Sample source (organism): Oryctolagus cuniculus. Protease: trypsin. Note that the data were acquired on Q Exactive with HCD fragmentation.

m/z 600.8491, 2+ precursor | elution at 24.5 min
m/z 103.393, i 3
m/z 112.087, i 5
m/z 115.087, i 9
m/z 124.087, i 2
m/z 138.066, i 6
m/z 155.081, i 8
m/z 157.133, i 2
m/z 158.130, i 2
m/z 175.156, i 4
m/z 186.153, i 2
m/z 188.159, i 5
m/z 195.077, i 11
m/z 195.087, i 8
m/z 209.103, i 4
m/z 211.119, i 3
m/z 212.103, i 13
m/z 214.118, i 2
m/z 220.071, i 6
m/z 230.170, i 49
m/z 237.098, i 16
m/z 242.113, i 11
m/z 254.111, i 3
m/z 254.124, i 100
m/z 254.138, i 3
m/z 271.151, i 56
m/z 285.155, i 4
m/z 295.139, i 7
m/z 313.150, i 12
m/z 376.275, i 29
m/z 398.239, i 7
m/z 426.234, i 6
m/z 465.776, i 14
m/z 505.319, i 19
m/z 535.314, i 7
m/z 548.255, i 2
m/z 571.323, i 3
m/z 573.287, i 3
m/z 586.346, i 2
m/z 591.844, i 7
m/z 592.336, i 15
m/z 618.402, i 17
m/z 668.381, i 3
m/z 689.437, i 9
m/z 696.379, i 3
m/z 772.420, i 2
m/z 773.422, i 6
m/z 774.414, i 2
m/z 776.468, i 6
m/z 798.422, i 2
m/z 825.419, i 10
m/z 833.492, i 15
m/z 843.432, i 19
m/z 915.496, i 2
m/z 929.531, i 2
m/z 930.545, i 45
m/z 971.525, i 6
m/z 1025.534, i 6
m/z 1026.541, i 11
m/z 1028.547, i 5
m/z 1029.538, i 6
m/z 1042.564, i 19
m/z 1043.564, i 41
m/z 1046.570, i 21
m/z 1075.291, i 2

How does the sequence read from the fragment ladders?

Neutral precursor mass: 1199.684 Da, from m/z 600.8491 at charge 2+.

From the C-terminus, the y series, with water plus one proton (19.018) as its origin:
y1 376.275: +357.257 = K(+229.16)
y2 505.319: +129.044 = E
y3 618.402: +113.083 = L/I
y4 689.437: +71.035 = A
y5 776.468: +87.031 = S
y6 833.492: +57.024 = G
y7 930.545: +97.053 = P
Gap between the last y ion and the whole peptide (MH+): 270.15 = a gap (could be N + R, in either order)

The b series is read from the N-terminus and starts from a proton (1.007):
b2 271.151: +270.144 = a gap (could be N + R, in either order)
b(n) 696.379: +425.228 = a stretch that the mass alone does not identify
b(n) 825.419: +129.040 = E
Step from the final b ion to the whole peptide (MH+ - H2O): 357.26 = K(+229.16)

Reading, N- to C-terminus: {270.144}PGSALEK(+229.16) (unresolved stretches are given as masses). L = Leu or Ile.

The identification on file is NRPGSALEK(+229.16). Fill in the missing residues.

NR accounts for the 270.144 gap (calc. 270.144).
The whole peptide comes to 1199.683 Da, against 1199.684 measured.

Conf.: very high, 99%
Fragment matches:
Imm-R-NH3 112.087
internal PG 155.081
intact tag 230.170
internal PGS 242.113
b2-NH3 254.124
b2 271.151
internal PGSA 313.150
y1 376.275
internal PGSAL 426.234
y7^2 465.776
y2 505.319
y8-NH3^2 535.314
precursor-H2O^2 591.844
precursor-NH3^2 592.336
y3 618.402
a7 668.381
y4 689.437
b7 696.379
y5 776.468
b8 825.419
y6 833.492
y7 930.545